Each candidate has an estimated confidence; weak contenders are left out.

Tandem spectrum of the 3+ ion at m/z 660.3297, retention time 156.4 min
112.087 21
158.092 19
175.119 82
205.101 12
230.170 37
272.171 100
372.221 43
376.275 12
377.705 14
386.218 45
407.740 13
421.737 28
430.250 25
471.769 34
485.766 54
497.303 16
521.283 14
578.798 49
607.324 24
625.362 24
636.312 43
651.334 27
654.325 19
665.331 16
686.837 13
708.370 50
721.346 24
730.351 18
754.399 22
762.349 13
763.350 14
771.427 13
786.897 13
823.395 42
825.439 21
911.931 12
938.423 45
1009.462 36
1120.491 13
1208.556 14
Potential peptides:
#1 (+229.16)-RQQEAQADDTSLTMR	99%
PTMs: a TMT 6/10/11-plex tag on the N-terminus | Elemental formula: C76[13C]4H136N25[15N]O30S | Monoisotopic mass: 1977.9741 Da | Mass error: -3.4 ppm | Explained intensity: 72% | Backbone bonds with an ion: 10 of 14 | Source protein: SAM domain-containing protein (CHLRE_16g687966v5, A0A2K3CW66) | Protein's organism: Chlamydomonas reinhardtii | Precursor neutral mass: 1977.967 Da
Ions assigned: R-NH3 immonium (112.09) | y1-NH3+ (158.09) | y1+ (175.12) | intact tag (230.17) | b4-NH3++ (377.71) | b4++ (386.22) | b5++ (421.74) | b6++ (485.77) | b2-NH3+ (497.30) | b7++ (521.28) | b8++ (578.80) | y5+ (607.32) | b3-NH3+ (625.36) | b9++ (636.31) | prec-H2O+++ (654.33) | b10++ (686.84) | y6+ (708.37) | b11-H2O++ (721.35) | b11++ (730.35) | b4-NH3+ (754.40) | b4+ (771.43) | b12++ (786.90) | y7+ (823.40) | b5-NH3+ (825.44) | y8+ (938.42) | y9+ (1009.46) | y10-NH3+ (1120.49) | y11+ (1208.56)

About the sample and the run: In terms of species, the sample is from Chlamydomonas reinhardtii. Digest: trypsin. Method used for fragmentation: HCD.